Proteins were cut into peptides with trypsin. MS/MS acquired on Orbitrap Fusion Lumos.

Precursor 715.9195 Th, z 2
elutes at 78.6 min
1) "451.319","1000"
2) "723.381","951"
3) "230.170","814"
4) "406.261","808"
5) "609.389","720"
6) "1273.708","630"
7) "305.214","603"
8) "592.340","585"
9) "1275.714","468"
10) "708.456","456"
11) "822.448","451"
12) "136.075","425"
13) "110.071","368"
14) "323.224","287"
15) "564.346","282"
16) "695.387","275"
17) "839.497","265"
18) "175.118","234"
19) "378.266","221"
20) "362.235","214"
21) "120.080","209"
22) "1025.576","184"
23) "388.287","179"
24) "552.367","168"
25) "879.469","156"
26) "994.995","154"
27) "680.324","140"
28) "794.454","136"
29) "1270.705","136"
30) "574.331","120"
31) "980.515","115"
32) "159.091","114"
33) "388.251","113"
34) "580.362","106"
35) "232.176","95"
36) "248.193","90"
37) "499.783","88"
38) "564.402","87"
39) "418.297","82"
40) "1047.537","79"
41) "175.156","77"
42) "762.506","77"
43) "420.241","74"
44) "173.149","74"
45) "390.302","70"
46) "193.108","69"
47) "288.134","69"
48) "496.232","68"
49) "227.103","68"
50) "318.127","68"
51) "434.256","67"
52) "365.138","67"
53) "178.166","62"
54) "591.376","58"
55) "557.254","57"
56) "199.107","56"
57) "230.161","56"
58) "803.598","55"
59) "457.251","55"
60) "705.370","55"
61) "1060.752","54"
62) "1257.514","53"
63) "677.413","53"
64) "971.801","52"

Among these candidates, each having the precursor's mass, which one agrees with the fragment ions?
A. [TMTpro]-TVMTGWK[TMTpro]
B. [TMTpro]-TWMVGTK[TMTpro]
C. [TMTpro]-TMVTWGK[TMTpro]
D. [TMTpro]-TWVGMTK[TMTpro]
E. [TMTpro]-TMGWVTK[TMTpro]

Pick B, [TMTpro]-TWMVGTK[TMTpro]. Counting the matched b and y ions gives 5 for A, 12 for B, 4 for C, 8 for D and 6 for E.

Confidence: confident, 99%
Fragment ions: 159.091 = imm. W; 305.214 = cleaved tag; 318.127 = WM internal; 378.266 = a1; 406.261 = b1; 451.319 = y1; 552.367 = y2; 564.346 = a2; 574.331 = b2-18; 591.376 = y3-18; 592.340 = b2; 609.389 = y3; 695.387 = a3; 705.370 = b3-18; 708.456 = y4; 723.381 = b3; 794.454 = a4; 822.448 = b4; 839.497 = y5; 879.469 = b5; 980.515 = b6; 1025.576 = y6